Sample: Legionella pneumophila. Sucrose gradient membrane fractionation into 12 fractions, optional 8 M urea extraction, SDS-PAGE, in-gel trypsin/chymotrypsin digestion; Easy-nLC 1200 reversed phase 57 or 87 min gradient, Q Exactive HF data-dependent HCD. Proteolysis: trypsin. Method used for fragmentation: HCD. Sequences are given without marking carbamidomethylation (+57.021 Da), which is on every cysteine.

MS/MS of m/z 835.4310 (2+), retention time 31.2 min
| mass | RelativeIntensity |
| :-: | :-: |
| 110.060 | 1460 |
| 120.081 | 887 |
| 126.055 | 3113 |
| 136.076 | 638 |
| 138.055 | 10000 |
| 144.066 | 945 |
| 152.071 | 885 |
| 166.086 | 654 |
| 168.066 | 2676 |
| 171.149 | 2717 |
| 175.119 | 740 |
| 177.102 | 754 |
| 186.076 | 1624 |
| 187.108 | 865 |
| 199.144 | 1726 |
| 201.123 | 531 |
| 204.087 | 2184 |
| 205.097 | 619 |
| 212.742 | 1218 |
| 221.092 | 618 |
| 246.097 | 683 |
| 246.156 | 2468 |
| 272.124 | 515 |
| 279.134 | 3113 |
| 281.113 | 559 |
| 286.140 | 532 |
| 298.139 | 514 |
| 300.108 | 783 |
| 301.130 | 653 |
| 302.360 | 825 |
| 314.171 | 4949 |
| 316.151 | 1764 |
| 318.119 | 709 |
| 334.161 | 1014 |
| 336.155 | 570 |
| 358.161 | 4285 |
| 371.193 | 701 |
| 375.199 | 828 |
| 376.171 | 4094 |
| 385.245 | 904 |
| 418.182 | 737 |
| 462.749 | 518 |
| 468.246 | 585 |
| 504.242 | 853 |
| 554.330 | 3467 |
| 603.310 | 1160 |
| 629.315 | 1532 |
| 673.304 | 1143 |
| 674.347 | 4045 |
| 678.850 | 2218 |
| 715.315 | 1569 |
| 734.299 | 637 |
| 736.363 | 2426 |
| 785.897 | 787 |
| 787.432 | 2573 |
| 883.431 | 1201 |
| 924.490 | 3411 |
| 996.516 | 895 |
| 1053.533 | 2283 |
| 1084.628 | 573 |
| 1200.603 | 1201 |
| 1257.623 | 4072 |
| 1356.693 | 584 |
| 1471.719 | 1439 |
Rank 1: VVDVGFEHIAVEEAR, probability 0.99
Theoretical neutral mass: 1668.8471 Da
Cleavages seen: 14 of 14
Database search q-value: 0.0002
Organism: Legionella pneumophila
Residues the ladder does not order: none
Peaks accounted for:
175.119 → y1+
246.156 → y2+
375.199 → y3+
504.242 → y4+
603.310 → y5+
674.347 → y6+
787.432 → y7+
924.490 → y8+
462.749 → y8++
1053.533 → y9+
1200.603 → y10+
1257.623 → y11+
629.315 → y11++
1356.693 → y12+
678.850 → y12++
1471.719 → y13+
736.363 → y13++
785.897 → y14++
199.144 → b2+
314.171 → b3+
883.431 → b8+
996.516 → b9+
171.149 → a2+
177.102 → int. GF-CO
205.097 → int. GF
272.124 → int. DVG
358.161 → int. VEE
371.193 → int. VDVG
120.081 → F immonium